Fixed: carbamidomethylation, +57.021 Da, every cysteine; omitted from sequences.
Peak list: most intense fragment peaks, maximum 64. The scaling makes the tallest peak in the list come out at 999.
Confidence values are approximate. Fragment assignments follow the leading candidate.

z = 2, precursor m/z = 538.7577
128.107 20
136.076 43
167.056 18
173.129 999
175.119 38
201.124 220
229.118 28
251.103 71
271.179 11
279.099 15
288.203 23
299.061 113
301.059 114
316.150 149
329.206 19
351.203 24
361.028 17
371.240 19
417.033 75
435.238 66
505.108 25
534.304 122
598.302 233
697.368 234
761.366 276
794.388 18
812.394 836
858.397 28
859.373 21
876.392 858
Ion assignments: 173.13 -> a2+, 876.39 -> y6+, 812.39 -> y6-CH4SO+, 761.37 -> y5+, 697.37 -> y5-CH4SO+, 598.30 -> y4+, 201.12 -> b2+, 316.15 -> b3+, 534.30 -> y4-CH4SO+, 251.10 -> internal-DY-CO, 435.24 -> y3+, 136.08 -> Imm-Y, 175.12 -> y1+, 229.12 -> internal-LD, 288.20 -> y2+, 859.37 -> y6-NH3+, 371.24 -> y3-CH4SO+, 279.10 -> internal-DY, 271.18 -> y2-NH3+
Proposed peptides:
1) SLDYYM[Oxidation]LR (very strong, 99%)
Modified residues: oxidation on M6
Formula: C48H73N11O15S
Calculated monoisotopic mass: 1075.5008 Da
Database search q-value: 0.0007
Stretches of unproven order: S1-L2

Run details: Species listed for the study: Spodoptera frugiperda and Trichoplusia ni. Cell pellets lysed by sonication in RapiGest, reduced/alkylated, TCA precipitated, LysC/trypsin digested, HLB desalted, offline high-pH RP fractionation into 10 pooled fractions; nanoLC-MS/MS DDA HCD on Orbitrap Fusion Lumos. Sample conditions: strain: High Five; material: cells; extract: tryptic peptides, high pH reversed-phase prefractionated; method: MaxQuant Andromeda peak list, HCD FTMS. Protease: trypsin. Where isotope peaks gave a fragment's charge, it was converted to its singly charged m/z.